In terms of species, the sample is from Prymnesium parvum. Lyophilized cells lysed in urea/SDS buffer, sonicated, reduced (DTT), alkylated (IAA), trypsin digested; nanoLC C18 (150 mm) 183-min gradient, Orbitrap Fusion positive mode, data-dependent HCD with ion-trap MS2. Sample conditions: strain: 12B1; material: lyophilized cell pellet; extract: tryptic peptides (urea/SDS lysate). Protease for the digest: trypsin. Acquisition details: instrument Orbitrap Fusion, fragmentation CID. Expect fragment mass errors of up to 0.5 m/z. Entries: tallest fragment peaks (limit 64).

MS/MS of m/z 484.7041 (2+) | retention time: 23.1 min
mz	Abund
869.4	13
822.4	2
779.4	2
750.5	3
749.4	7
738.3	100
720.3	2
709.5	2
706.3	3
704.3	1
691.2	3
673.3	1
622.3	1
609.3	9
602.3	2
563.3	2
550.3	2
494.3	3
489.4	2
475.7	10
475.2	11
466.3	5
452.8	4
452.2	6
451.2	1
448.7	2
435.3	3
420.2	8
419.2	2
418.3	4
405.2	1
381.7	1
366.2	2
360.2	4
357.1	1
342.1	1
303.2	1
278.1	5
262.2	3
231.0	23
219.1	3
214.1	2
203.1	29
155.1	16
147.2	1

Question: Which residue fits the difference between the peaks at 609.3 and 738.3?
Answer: The residue mass of glutamate (E) is 129.0, which matches the gap of 129.0.

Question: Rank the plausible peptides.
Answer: VMEDSEMK (very high)

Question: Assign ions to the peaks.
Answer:
- y6, 738.3
- a2, 203.1
- b2, 231.0
- y7, 869.4
- b4, 475.2
- precursor-H2O²⁺, 475.7
- y5, 609.3
- y2, 278.1
- b3, 360.2
- y7²⁺, 435.3
- y4, 494.3
- b6, 691.2
- y1, 147.2

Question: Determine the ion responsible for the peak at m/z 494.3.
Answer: The peak at m/z 494.3 is the ion y4, which here means the last 4 residues (SEMK), charge 1+.